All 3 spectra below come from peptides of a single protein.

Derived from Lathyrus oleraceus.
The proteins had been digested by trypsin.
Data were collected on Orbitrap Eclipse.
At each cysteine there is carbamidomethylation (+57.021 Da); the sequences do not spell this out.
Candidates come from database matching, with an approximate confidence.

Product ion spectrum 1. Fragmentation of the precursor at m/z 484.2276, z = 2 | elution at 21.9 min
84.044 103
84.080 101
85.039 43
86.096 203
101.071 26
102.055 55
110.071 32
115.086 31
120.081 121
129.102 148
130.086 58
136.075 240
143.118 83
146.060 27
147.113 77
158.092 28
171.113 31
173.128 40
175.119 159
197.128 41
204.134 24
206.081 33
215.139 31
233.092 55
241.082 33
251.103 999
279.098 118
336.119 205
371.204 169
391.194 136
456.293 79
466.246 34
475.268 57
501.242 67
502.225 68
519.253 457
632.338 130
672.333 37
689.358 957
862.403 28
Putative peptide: DYGIQSER
Confidence: 99%
Lower-ranked matches: -
What each peak is: imm(E-H2O) at 84.044, imm(L/I) at 86.096, imm(Q) at 101.071, imm(E) at 102.055, imm(Y) at 136.075, int GI-CO at 143.118, y1-NH3 at 158.092, int GI at 171.113, y1 at 175.119, a2 at 251.103, b2 at 279.098, b3 at 336.119, y3 at 391.194, y4-H2O at 501.242, y4-NH3 at 502.225, y4 at 519.253, y5 at 632.338, y6-NH3 at 672.333, y6 at 689.358

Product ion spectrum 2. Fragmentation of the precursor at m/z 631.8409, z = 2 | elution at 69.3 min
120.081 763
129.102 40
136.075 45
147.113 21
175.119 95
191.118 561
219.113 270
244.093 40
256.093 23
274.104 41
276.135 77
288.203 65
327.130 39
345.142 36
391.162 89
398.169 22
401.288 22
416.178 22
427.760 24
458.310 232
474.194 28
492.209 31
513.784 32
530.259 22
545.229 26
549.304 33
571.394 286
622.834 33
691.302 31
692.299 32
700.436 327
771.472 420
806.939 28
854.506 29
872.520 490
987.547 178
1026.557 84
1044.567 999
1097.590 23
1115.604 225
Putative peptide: FAGDTAELGIIR
Confidence: 99%
Lower-ranked matches: -
What each peak is: imm(F) at 120.081, y1 at 175.119, a2 at 191.118, b2 at 219.113, int AGD at 244.093, int GDT-H2O at 256.093, int GDT at 274.104, b3 at 276.135, y2 at 288.203, int AGDT at 345.142, b4 at 391.162, y3 at 401.288, y8-H2O^2+ at 427.760, y4 at 458.310, b5-H2O at 474.194, b5 at 492.209, y10-H2O^2+ at 513.784, y11-H2O^2+ at 549.304, y5 at 571.394, parent-H2O^2+ at 622.834, y6 at 700.436, y7 at 771.472, y8-H2O at 854.506, y8 at 872.520, y9 at 987.547, y10-H2O at 1026.557, y10 at 1044.567, y11-H2O at 1097.590, y11 at 1115.604

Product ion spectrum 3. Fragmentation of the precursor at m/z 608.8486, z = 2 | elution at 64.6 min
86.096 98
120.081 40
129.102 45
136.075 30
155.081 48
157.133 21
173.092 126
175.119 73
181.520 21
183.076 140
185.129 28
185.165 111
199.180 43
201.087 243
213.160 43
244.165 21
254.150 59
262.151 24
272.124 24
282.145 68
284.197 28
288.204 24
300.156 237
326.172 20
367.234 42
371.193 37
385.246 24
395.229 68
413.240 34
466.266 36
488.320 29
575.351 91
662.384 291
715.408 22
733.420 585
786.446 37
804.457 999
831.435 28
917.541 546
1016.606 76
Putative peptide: EAVIAASSSLLR
Confidence: 99%
Lower-ranked matches: -
What each peak is: imm(L/I) at 86.096, int IA-CO at 157.133, a2 at 173.092, y1 at 175.119, b2-H2O at 183.076, int IA at 185.129, int VI-CO at 185.165, b2 at 201.087, int VI at 213.160, b3-H2O at 282.145, int AVI at 284.197, y2 at 288.204, b3 at 300.156, a4 at 385.246, b4-H2O at 395.229, b4 at 413.240, b5-H2O at 466.266, y4 at 488.320, y5 at 575.351, y6 at 662.384, y7-H2O at 715.408, y7 at 733.420, y8-H2O at 786.446, y8 at 804.457, y9 at 917.541, y10 at 1016.606

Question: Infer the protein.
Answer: Protease Do-like 2 (KIW84_064570, A0A9D4WAK3, Pisum sativum).

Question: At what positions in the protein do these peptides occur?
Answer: FAGDTAELGIIR (404-415), EAVIAASSSLLR (552-563), DYGIQSER (564-571).

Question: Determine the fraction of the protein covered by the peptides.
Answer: Sequence coverage: 32/629 residues, 5%.